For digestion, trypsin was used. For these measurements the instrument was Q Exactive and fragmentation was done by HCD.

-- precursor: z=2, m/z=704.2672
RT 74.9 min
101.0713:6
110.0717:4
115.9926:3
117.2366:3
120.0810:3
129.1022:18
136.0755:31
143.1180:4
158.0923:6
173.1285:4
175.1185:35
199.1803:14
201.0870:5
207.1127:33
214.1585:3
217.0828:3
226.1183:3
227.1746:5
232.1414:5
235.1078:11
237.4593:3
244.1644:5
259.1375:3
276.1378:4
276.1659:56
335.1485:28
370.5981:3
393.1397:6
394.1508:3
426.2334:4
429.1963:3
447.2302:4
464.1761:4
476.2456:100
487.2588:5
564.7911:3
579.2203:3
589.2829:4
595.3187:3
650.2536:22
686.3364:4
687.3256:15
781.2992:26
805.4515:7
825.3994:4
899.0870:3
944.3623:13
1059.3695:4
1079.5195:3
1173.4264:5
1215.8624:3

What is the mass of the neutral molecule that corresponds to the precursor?
1406.520 Da, i.e. (m/z − 1.00728) × 2.

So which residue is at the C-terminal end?
Arginine (R)

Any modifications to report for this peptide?
Yes. Reportable: carbamidomethylation on C10.

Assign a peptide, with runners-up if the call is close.
AYNDYMAEDC(+57.02)R
Match probability: 0.99

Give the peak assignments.
136.08 (imm. Y), 158.09 (y1-NH3), 175.12 (y1), 201.09 (internal-AE), 207.11 (a2), 235.11 (b2), 335.15 (y2), 393.14 (internal-YND), 464.18 (b4), 579.22 (y4), 650.25 (y5), 781.30 (y6), 944.36 (y7), 1059.37 (y8), 1173.43 (y9)